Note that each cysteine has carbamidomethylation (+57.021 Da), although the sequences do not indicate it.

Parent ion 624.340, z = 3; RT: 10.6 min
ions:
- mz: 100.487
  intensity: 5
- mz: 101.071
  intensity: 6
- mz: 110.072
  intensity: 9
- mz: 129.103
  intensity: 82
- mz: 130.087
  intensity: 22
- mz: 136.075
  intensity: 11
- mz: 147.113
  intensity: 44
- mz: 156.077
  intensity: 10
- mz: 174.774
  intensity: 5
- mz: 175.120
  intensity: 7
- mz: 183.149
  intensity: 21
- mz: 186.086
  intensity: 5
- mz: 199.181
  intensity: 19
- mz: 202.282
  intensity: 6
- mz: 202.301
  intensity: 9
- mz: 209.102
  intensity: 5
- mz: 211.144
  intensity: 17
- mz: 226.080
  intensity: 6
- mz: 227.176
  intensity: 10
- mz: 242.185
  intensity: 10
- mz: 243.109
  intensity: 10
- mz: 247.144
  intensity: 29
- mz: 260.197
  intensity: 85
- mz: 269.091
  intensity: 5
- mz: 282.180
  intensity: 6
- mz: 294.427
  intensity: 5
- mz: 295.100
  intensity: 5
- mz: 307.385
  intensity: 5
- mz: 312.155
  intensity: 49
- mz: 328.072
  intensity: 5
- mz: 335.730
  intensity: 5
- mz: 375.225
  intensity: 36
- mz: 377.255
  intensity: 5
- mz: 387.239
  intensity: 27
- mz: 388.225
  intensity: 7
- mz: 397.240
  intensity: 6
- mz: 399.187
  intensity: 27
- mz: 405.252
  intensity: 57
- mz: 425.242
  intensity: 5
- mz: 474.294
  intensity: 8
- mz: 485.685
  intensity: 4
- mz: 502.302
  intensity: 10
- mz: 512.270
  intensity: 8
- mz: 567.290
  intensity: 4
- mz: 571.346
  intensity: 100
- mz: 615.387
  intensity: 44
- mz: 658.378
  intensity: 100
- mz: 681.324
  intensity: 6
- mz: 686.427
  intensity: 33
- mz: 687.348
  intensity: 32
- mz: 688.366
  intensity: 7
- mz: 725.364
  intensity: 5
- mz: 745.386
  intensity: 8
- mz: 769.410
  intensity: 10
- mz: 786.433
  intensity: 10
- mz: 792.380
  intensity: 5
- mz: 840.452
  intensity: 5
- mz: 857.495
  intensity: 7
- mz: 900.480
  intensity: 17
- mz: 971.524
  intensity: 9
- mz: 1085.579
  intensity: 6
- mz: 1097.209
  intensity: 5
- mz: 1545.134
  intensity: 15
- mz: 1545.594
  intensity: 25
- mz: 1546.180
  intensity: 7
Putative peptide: KLYPIANGNNQSPVDIK [99%]
PTMs: none | Monoisotopic mass: 1869.9949 Da | Cleavages seen: 14 of 16 | Protein match: Carbonic anhydrase 1 (CA1, P00915) | Position in protein: 19-35 | Taxon: Homo sapiens | Measured neutral mass: 1869.998 Da
Peak assignments: 101.071 is imm(Q), 129.103 is y1-H2O, 130.087 is y1-NH3, 136.075 is imm(Y), 147.113 is y1, 183.149 is int(PI-CO), 186.086 is int(AN), 211.144 is int(PI), 242.185 is b2, 243.109 is int(NQ), 260.197 is y2, 282.180 is int(PIA), 312.155 is int(PVD), 375.225 is y3, 377.255 is a3, 387.239 is b3-H2O, 388.225 is b3-NH3, 399.187 is int(SPVD), 405.252 is b3, 425.242 is int(PVDI), 474.294 is y4, 502.302 is b4, 567.290 is int(PIANGN), 571.346 is y5, 615.387 is b5, 658.378 is y6, 686.427 is b6, 725.364 is y14-NH3++, 769.410 is y7-NH3, 786.433 is y7, 840.452 is b8-NH3, 857.495 is b8, 900.480 is y8, 971.524 is b9, 1085.579 is b10

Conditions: Sample source (organism): Homo sapiens. Ions fragmented via HCD.